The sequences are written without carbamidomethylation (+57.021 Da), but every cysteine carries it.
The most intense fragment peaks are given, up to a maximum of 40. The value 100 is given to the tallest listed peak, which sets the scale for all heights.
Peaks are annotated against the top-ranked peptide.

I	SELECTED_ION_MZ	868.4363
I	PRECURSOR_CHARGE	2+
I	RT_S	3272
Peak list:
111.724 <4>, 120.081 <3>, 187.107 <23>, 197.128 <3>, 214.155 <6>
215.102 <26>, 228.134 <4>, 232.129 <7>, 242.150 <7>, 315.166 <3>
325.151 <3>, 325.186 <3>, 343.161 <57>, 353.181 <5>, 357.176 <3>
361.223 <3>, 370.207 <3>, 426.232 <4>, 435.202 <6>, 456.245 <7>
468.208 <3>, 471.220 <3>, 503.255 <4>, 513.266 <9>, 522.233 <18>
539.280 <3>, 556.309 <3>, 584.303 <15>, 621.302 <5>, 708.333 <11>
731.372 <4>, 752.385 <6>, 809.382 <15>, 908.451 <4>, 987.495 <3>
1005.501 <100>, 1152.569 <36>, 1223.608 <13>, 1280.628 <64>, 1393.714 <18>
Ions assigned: 435.202 y4, 522.233 y5 +S, 621.302 y6 +V, 708.333 y7 +S, 809.382 y8 +T, 908.451 y9 +V, 1005.501 y10 +P, 503.255 y10++, 1152.569 y11 +F, 1223.608 y12 +A, 1280.628 y13 +G, 1393.714 y14 +I, 215.102 b2 +DV, 343.161 b3 +Q, 456.245 b4 +I, 513.266 b5 +G, 584.303 b6 +A, 731.372 b7 +F, 987.495 y10-H2O, 752.385 y15-H2O++, 325.151 b3-H2O, 187.107 a2, 315.166 a3, 556.309 a6, 197.128 PV internal, 214.155 QI-CO internal, 228.134 VQ internal, 242.150 QI internal, 370.207 QIGA internal, 120.081 Imm-F
Call: DVQIGAFPVTSVSGCAK (prob. 99%)
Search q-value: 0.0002; Order not fixed by the main ion series: D1-V2, G14-K17

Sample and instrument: Sample details: organism: Brassica napus; material: rapeseed protein isolate; extract: alkaline extraction, acid precipitation, soluble at pH 7.2, ultrafiltration 3 kDa. Enzymatic digestion was performed using trypsin. How were the spectra acquired? On Orbitrap Exploris 480, using HCD.